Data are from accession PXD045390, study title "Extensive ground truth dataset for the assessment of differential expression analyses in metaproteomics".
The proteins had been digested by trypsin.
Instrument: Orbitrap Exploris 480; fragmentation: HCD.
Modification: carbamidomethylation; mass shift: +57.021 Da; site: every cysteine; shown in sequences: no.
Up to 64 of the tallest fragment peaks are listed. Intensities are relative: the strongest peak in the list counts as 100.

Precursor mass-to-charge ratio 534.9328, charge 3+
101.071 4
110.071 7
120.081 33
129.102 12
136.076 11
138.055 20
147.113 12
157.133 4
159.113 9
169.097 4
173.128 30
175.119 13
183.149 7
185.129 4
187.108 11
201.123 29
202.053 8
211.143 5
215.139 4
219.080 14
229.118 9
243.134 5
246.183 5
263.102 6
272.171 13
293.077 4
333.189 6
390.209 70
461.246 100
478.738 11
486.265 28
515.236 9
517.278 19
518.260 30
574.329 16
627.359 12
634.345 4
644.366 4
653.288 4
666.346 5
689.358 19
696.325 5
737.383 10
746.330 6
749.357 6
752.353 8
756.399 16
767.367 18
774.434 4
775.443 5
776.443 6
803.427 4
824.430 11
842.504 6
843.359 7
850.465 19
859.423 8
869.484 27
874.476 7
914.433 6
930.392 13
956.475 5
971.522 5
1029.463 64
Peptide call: VSVDHGTAFDIAGTGR
Conf.: 0.99
PTMs: none | Chemical formula: C68H107N21O24 | Theoretical neutral mass: 1601.7798 Da | Error: -2.0 ppm | Share of listed intensity explained: 51% | Backbone bonds with an ion: 10 of 15 | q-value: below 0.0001 | Source protein: 4-hydroxythreonine-4-phosphate dehydrogenase (pdxA2, Q1M8R0) | Taxon: Rhizobium johnstonii | Order not fixed by the main ion series: V3-T7, T14-G15
Matched peaks: imm H = 110.071 | imm F = 120.081 | internal IA-CO = 157.133 | a2 = 159.113 | b2-H2O = 169.097 | y1 = 175.119 | internal IA = 185.129 | b2 = 187.108 | internal DI-CO = 201.123 | internal DI = 229.118 | internal FD = 263.102 | y3 = 333.189 | y4 = 390.209 | y5 = 461.246 | b10^2+ = 515.236 | y6 = 574.329 | y7 = 689.358 | b7 = 696.325 | b8-H2O = 749.357 | y15^2+ = 752.353 | b8 = 767.367 | b9 = 914.433 | b10 = 1029.463